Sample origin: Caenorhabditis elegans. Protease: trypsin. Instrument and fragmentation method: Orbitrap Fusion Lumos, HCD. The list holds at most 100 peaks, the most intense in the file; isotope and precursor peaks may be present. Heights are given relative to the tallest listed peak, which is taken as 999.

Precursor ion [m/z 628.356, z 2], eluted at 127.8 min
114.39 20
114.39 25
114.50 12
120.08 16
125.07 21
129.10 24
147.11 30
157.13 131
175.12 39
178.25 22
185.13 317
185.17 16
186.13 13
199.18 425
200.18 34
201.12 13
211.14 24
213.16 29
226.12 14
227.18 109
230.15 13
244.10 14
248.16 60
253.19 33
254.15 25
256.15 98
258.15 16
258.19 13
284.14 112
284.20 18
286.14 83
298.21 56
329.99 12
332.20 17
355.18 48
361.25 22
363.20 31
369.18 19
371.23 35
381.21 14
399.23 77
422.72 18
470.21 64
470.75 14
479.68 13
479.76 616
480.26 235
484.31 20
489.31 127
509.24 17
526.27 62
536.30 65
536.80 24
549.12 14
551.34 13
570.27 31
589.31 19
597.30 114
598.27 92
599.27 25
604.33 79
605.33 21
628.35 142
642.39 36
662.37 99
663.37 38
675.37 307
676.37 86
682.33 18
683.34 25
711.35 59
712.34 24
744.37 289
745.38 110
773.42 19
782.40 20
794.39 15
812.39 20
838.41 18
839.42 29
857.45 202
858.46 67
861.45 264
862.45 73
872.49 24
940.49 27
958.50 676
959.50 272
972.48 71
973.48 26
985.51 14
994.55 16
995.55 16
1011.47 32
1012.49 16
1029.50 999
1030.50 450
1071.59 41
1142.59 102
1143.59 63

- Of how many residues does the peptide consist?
  The peptide is 12 residues long.

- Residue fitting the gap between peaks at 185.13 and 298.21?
  Gap: 113.08 | Match: leucine or isoleucine (L/I) | Residue mass: 113.08

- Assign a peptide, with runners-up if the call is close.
  ALLPWADGAITK
Reliability: 0.99

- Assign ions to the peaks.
  129.10 (y(1)-H2O), 147.11 (y(1)), 157.13 (a(2)), 185.13 (b(2)), 186.13 (b(2) M+1), 211.14 (internal LP), 230.15 (y(2)-H2O), 248.16 (y(2)), 256.15 (internal PW-CO), 284.14 (internal PW), 298.21 (b(3)), 355.18 (internal PWA), 361.25 (y(3)), 422.72 (y(8)-NH3^2+), 470.21 (internal PWAD), 470.75 (y(9)-H2O^2+), 479.76 (y(9)^2+), 480.26 (y(9)^2+ M+1), 489.31 (y(5)), 536.30 (y(10)^2+), 536.80 (y(10)^2+ M+1), 604.33 (y(6)), 605.33 (y(6) M+1), 675.37 (y(7)), 676.37 (y(7) M+1), 861.45 (y(8)), 862.45 (y(8) M+1), 940.49 (y(9)-H2O), 958.50 (y(9)), 959.50 (y(9) M+1), 1071.59 (y(10))
Probable second peptide in the scan: IIGDIFAYTSR (2+), giving 175.12 (y(1)), 227.18 (b(2)), 284.20 (b(3)), 363.20 (y(3)), 399.23 (b(4)), 526.27 (y(4)), 597.30 (y(5)), 744.37 (y(6)), 857.45 (y(7)), 972.48 (y(8)), 1029.50 (y(9)), 1142.59 (y(10))